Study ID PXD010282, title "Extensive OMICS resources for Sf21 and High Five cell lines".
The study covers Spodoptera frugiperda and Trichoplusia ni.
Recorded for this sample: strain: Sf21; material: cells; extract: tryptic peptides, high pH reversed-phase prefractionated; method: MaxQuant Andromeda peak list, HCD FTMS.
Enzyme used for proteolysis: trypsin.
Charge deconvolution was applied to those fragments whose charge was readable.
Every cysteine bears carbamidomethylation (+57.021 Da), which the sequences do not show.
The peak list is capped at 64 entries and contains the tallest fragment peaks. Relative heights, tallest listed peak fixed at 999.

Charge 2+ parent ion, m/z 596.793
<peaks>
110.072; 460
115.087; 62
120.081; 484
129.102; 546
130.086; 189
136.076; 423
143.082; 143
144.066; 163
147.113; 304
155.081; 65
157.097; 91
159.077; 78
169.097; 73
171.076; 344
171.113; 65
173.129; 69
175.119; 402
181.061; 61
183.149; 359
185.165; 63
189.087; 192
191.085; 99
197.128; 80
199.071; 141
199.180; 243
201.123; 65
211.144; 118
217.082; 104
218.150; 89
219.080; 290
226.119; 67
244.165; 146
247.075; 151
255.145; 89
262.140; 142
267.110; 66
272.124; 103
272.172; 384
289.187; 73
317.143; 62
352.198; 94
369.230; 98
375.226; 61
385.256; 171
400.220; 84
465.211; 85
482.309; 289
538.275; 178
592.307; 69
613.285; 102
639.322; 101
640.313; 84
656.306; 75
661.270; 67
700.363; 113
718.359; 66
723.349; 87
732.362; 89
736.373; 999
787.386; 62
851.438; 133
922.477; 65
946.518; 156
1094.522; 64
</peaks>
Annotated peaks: 736.373 y6, 110.072 imm H, 175.119 y1, 272.172 y2, 219.080 a2, 538.275 y4, 946.518 y8, 247.075 b2, 639.322 y5, 255.145 y2-NH3, 465.211 internal-PTHE, 718.359 y6-H2O
Top hit: DMPLPTHEPR (confident)
Modified residues: none
Monoisotopic mass: 1191.5706 Da
Share of listed intensity explained: 32%
Bond coverage: 6 of 9
Precursor neutral mass: 1191.571 Da
Residues the ladder does not order: D1-M2, P3-L4, H7-E8